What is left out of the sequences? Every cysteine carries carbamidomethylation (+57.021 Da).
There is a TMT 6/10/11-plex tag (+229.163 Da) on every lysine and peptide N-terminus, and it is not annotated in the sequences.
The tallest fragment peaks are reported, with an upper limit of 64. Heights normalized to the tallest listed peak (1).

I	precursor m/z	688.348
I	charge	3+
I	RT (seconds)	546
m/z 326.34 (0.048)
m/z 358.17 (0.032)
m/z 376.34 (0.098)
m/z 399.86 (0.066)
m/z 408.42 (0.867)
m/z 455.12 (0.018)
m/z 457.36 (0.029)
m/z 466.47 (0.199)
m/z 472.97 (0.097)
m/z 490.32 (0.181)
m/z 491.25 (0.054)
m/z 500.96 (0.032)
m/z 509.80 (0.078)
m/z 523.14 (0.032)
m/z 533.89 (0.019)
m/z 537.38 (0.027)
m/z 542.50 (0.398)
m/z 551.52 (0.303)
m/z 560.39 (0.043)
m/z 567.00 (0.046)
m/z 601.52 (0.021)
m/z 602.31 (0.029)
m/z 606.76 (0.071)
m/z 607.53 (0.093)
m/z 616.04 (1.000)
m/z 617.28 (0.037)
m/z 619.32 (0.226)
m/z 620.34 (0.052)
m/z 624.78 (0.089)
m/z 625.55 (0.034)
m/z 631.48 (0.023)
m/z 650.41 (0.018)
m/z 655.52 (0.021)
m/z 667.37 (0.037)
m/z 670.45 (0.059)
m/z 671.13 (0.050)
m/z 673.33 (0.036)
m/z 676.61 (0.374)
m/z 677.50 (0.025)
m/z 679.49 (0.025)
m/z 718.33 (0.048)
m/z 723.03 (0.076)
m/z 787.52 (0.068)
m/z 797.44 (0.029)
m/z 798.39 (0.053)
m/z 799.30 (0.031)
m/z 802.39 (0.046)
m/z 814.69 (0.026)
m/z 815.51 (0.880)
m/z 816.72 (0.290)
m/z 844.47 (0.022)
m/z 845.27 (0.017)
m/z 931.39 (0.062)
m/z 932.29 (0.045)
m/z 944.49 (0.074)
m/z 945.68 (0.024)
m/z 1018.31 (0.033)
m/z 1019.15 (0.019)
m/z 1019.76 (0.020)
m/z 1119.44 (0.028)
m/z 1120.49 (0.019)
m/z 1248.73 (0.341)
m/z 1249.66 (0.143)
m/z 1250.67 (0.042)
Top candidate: QSGDGQESTEPVENK [confident]
Modified residues: only the fixed ones; Elemental formula: C79[13C]8H141N21[15N]2O34; Monoisotopic mass: 2062.0220 Da; Matched intensity: 71%; Backbone bonds with an ion: 9 of 14; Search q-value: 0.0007; Precursor neutral mass: 2062.022 Da; Residues whose order the peaks leave open: Q1-Q6
Identified fragments: 376.34 y1; 408.42 y5^2; 466.47 b7^2; 472.97 y6^2; 490.32 y2; 491.25 y2+i; 509.80 b8^2; 551.52 b9-H2O^2; 560.39 b9^2; 567.00 y8^2; 602.31 y3-NH3; 616.04 b10-H2O^2; 619.32 y3; 620.34 y3+i; 624.78 b10^2; 631.48 y9^2; 673.33 b11^2; 723.03 b12^2; 787.52 b13^2; 797.44 y5-H2O; 802.39 b6; 815.51 y5; 931.39 b7; 932.29 b7+i; 944.49 y6; 945.68 y6+i; 1119.44 b9; 1120.49 b9+i; 1248.73 b10; 1249.66 b10+i

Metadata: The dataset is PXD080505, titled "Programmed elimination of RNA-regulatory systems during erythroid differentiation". The study covers Homo sapiens and Mus musculus. Sorted reticulocytes lysed in urea, reduced/alkylated, chloroform-methanol precipitated, Trypsin/LysC digested, TMT labeled, pooled, basic pH reversed-phase fractionated (12 fractions), nanoLC on Accucore C18, Orbitrap Lumos/Ascend with FAIMS in SPS-MS3 mode. The proteins were cleaved with trypsin. Peptide fragmentation: CID. Low-resolution MS/MS; allow 0.5 m/z on fragment masses.